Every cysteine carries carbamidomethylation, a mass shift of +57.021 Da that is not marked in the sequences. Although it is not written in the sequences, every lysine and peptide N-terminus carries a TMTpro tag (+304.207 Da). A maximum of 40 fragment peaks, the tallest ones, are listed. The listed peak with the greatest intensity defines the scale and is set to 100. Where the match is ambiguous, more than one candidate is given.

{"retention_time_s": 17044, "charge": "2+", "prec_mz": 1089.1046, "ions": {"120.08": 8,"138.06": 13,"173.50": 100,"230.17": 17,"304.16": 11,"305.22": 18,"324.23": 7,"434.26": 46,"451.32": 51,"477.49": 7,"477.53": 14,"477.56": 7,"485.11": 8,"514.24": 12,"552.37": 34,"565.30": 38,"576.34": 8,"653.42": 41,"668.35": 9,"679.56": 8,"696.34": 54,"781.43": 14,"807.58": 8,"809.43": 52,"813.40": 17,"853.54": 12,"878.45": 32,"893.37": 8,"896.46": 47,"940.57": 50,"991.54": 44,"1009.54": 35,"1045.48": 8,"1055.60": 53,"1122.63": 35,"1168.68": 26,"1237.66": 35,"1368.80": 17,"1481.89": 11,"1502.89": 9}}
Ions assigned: {"y1": 451.32, "y2": 552.37, "y3": 653.42, "y5": 853.54, "y6": 940.57, "y7": 1055.60, "y8": 1168.68, "y10": 1368.80, "y11": 1481.89, "b1": 434.26, "b2": 565.30, "b3": 696.34, "b4": 809.43, "b5": 896.46, "b6": 1009.54, "b7": 1122.63, "b8": 1237.66, "y8-NH3++": 576.34, "b5-H2O": 878.45, "b6-H2O": 991.54, "a3": 668.35, "a4": 781.43, "whole tag": 305.22}
Peptide: EMMLSIIN(deam)SSITTK [very strong, 99%]
Theoretical neutral mass: 2176.1980 Da; Precursor error: -1.6 ppm; Share of listed intensity explained: 74%; Bond coverage: 12 of 13; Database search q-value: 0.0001; Stretches of unproven order: S10-I11

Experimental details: Origin (species): Mus musculus. Cleavage enzyme: trypsin. The fragmentation method was HCD, and the measurements were made on Orbitrap Fusion.